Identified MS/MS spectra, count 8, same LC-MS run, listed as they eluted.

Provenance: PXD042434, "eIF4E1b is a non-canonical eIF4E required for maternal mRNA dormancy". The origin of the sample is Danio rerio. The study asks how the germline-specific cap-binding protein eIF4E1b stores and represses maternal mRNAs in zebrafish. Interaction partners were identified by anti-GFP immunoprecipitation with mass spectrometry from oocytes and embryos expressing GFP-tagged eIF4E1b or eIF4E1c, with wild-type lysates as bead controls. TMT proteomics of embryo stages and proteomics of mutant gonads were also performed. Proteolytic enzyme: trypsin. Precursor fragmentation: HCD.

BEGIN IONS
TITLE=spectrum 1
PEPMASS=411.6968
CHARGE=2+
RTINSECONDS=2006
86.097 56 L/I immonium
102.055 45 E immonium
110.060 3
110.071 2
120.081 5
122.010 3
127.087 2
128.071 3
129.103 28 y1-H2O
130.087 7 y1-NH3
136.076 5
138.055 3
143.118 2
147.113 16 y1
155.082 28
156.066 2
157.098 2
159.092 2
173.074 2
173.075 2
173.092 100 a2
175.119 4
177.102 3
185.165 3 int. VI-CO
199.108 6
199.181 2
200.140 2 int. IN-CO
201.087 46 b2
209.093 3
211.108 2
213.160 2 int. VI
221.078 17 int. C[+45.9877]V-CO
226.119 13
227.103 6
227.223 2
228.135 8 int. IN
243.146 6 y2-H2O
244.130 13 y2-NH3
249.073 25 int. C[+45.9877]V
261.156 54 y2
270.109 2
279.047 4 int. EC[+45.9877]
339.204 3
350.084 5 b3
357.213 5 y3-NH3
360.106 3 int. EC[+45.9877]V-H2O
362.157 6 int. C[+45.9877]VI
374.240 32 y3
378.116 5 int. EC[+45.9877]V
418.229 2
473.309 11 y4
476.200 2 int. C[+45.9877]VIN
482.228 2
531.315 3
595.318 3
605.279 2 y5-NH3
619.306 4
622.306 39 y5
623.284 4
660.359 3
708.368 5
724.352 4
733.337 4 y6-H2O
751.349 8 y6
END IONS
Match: AEC[+45.9877]VINK
How sure: very likely, 90%
From protein: Uncharacterized protein LOC571939 precursor (LRBL, A7MBZ3)
Protein's organism: Danio rerio

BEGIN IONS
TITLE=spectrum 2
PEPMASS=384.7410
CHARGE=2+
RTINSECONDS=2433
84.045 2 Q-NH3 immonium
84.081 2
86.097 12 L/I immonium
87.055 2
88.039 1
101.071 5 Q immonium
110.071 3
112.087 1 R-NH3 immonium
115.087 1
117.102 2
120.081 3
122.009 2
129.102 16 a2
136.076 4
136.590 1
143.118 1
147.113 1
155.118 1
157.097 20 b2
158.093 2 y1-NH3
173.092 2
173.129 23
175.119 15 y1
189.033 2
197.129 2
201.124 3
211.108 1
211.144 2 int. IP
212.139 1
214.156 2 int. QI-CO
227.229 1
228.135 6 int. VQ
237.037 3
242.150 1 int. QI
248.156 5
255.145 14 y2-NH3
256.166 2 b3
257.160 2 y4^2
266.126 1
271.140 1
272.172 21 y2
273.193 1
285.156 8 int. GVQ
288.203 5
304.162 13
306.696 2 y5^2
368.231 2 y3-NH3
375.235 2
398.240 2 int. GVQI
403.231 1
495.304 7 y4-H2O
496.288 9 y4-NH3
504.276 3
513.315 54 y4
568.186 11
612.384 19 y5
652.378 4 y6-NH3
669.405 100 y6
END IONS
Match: VGVQIPR
How sure: very likely, 90%
Theoretical neutral mass: 767.4654 Da
Precursor mass error: +2.7 ppm
Explained intensity: 76%
From protein: NADH-ubiquinone oxidoreductase 75 kDa subunit, mitochondrial (ndufs1, Q5RKM2)
Protein's organism: Danio rerio

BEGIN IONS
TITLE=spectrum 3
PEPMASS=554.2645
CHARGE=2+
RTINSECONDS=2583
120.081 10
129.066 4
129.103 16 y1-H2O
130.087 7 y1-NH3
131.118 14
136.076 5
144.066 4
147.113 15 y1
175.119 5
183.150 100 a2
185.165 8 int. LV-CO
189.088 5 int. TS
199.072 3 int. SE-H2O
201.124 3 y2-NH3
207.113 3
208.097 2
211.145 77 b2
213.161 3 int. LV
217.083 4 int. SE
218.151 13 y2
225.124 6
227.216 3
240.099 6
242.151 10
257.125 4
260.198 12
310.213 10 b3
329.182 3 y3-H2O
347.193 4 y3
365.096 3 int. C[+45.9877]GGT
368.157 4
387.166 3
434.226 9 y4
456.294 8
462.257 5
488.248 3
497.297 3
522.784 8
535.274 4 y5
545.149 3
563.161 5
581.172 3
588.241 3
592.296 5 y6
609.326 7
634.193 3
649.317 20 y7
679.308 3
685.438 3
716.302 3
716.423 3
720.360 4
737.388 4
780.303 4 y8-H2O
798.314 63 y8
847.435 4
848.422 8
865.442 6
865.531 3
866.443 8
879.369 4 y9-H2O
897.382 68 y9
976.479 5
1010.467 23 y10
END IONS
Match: PLVC[+45.9877]GGTSEAK
How sure: very likely, 90%
From protein: Cystatin-B (cst14a.2, A7MCL7)
Protein's organism: Danio rerio

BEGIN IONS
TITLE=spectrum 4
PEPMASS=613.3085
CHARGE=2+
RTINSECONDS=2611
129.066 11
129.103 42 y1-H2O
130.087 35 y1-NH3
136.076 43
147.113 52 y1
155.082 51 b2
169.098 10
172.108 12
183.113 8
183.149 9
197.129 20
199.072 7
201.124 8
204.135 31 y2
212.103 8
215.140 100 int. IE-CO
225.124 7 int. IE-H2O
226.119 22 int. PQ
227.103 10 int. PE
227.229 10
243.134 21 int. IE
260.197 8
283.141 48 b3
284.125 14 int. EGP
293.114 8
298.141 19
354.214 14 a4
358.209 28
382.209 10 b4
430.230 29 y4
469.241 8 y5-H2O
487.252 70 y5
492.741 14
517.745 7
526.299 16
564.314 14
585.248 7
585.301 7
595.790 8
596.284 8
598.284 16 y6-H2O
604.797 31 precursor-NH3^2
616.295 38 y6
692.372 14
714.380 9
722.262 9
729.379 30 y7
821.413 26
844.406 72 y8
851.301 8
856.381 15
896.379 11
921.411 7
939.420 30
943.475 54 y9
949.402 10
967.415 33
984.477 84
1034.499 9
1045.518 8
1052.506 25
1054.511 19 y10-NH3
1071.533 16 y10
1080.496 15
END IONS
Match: GPQVDIEGPEGK
How sure: near certain, 99%
Theoretical neutral mass: 1224.5986 Da
Precursor mass error: +3.1 ppm
Explained intensity: 58%
From protein: AHNAK nucleoprotein (ahnak, F1QZ50)
Protein's organism: Danio rerio

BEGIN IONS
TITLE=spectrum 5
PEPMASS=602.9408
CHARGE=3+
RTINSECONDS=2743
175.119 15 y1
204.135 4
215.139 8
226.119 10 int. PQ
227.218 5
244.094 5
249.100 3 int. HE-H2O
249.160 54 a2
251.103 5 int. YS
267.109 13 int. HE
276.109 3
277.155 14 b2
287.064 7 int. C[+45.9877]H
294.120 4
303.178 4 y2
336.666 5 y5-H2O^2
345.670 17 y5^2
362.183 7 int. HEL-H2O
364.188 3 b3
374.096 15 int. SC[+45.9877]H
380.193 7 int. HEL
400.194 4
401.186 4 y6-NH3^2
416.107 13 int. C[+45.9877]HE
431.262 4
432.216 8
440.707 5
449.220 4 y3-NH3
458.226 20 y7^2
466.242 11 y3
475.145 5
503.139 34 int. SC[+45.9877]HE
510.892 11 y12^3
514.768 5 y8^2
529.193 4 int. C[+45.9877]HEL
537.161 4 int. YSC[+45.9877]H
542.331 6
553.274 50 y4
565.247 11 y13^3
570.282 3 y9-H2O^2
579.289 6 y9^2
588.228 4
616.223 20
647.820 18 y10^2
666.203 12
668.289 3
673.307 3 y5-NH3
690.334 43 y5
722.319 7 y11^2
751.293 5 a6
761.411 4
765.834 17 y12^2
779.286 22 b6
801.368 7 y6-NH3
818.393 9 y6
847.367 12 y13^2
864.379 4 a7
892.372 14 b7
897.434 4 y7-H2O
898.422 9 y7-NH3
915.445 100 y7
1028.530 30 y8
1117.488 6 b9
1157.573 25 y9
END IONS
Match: LYSC[+45.9877]HELPQHSYQR
How sure: very likely, 90%
From protein: POU domain, class 6, transcription factor 2 isoform X1 (si:ch211-146l10.8, A0A140LFX8)
Protein's organism: Danio rerio

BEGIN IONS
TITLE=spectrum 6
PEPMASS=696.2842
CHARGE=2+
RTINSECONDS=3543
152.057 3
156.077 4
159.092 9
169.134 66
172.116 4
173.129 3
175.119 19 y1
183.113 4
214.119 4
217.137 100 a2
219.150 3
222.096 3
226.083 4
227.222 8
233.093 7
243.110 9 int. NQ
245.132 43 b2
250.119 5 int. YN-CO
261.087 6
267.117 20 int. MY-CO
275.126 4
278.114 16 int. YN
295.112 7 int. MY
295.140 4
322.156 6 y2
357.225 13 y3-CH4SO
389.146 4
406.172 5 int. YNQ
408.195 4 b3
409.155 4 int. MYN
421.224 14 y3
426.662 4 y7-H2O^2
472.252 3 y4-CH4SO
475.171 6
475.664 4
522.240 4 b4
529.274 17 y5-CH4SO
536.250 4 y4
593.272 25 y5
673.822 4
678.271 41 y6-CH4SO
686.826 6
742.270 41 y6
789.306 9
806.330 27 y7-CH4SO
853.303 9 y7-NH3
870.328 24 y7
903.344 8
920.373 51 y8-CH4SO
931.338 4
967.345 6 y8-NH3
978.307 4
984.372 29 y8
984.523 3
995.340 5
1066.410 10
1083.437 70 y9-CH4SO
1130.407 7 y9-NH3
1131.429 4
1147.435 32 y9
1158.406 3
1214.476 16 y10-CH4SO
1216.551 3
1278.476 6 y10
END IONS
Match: IMYNQC[+45.9877]GDVM[+15.9949]R
How sure: very likely, 90%
From protein: Myosin light polypeptide 6 isoform X1 (myl6, F1QWU4)
Protein's organism: Danio rerio

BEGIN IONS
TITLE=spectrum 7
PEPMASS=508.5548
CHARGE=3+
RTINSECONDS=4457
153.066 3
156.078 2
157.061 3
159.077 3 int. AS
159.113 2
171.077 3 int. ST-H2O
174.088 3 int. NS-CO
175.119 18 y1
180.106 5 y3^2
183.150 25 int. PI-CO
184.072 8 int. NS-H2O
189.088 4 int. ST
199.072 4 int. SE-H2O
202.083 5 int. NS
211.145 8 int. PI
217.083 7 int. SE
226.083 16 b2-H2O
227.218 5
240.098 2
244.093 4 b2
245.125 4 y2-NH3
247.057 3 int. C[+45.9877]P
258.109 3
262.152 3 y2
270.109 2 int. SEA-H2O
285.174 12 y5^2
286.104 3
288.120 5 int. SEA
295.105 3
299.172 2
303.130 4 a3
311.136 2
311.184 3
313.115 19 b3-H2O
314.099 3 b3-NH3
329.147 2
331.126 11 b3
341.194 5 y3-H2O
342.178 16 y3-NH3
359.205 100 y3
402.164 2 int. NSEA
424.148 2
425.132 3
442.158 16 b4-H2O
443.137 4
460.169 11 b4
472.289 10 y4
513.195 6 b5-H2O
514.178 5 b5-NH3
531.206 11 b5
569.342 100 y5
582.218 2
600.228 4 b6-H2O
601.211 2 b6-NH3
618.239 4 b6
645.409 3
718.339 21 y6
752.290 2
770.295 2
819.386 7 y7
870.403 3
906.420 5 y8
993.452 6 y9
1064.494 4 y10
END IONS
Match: [+42.0106]-SNSEASSTC[+45.9877]PIPSR
How sure: very likely, 90%
From protein: Eukaryotic translation initiation factor 4E-binding protein 3 (eif4ebp3, Q5U3D2)
Protein's organism: Danio rerio

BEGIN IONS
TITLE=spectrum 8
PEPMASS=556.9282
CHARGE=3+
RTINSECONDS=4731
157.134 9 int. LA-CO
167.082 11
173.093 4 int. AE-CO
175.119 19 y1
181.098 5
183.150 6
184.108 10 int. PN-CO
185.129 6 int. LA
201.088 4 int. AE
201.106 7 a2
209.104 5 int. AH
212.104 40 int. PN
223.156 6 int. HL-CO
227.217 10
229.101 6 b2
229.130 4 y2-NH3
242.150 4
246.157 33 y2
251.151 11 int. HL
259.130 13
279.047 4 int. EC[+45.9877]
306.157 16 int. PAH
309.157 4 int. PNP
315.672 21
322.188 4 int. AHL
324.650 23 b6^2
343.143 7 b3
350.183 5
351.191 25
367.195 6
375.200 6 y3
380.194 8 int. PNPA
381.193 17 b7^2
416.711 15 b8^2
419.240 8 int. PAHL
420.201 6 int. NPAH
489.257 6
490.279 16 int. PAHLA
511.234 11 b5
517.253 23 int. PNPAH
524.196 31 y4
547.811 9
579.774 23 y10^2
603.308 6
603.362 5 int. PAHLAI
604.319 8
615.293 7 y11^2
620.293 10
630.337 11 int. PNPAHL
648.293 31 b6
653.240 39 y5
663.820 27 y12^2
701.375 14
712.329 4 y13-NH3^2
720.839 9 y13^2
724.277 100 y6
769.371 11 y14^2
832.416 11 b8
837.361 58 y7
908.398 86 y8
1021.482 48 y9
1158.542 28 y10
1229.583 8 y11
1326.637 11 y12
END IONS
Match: MPNPAHLAIAEC[+45.9877]EAR
How sure: very likely, 90%
From protein: NAD-dependent protein deacylase sirtuin-5, mitochondrial (sirt5, Q6DHI5)
Protein's organism: Danio rerio